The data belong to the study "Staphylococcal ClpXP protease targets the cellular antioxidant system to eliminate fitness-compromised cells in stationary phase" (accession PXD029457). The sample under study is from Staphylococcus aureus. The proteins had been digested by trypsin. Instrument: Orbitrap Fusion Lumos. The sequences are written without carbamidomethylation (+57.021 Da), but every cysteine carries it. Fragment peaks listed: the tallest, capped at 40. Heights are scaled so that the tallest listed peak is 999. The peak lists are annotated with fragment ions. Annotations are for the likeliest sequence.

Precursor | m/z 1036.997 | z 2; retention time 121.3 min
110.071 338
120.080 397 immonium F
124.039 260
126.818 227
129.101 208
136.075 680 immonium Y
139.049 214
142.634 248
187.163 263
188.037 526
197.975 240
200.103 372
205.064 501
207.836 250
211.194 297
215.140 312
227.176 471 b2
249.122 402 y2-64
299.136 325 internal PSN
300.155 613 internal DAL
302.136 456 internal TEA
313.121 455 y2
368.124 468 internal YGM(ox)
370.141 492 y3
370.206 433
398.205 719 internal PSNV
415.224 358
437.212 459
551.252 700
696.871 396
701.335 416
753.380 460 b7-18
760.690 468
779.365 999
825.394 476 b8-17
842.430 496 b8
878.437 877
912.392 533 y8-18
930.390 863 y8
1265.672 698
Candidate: LLTEAQDALSTPSNVYGM(ox)F
Posterior probability: 0.75